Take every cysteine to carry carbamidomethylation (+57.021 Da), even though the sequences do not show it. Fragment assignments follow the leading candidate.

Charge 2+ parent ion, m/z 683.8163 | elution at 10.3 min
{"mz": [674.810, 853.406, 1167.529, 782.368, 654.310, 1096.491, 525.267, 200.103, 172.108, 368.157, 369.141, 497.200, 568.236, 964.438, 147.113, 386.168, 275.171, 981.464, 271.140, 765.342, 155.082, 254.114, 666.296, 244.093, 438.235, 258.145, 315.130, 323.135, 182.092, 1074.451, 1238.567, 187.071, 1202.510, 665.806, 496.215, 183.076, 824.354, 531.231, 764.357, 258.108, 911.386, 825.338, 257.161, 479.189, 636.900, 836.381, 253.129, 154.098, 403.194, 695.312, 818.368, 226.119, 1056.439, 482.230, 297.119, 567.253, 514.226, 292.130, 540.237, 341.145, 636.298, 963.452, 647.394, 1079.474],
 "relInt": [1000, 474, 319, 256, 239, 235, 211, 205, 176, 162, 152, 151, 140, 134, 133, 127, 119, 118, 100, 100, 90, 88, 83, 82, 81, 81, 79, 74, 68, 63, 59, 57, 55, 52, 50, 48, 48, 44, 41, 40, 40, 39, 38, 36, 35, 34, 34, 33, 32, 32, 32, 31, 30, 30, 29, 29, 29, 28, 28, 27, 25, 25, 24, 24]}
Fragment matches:
147.113: y1 +K
275.171: y2 +Q
438.235: y3 +Y
525.267: y4 +S
654.310: y5 +E
782.368: y6 +Q
853.406: y7 +A
981.464: y8 +Q
1096.491: y9 +D
1167.529: y10 +A
1238.567: y11 +A
200.103: b2 +QA
271.140: b3 +A
386.168: b4 +D
514.226: b5 +Q
257.161: y2-H2O
258.145: y2-NH3
636.298: y5-H2O
764.357: y6-H2O
765.342: y6-NH3
836.381: y7-NH3
963.452: y8-H2O
964.438: y8-NH3
482.230: y8-H2O++
1079.474: y9-NH3
540.237: y9-NH3++
182.092: b2-H2O
183.076: b2-NH3
253.129: b3-H2O
254.114: b3-NH3
368.157: b4-H2O
369.141: b4-NH3
496.215: b5-H2O
497.200: b5-NH3
567.253: b6-H2O
568.236: b6-NH3
695.312: b7-H2O
824.354: b8-H2O
825.338: b8-NH3
911.386: b9-H2O
1074.451: b10-H2O
1202.510: b11-H2O
172.108: a2
674.810: p-H2O++
187.071: internal AD
244.093: internal DQ
258.108: internal QE
292.130: internal YQ
315.130: internal ADQ
Best match: QAADQAQESYQK (almost certain)
Chemical formula: C56H87N17O23
Share of listed intensity explained: 90%
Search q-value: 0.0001
Taxon: Toxoplasma gondii
Precursor neutral mass: 1365.618 Da

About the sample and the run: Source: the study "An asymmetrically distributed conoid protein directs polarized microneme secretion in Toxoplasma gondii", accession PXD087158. The specimen is from Toxoplasma gondii ME49. The proteins were cleaved with trypsin.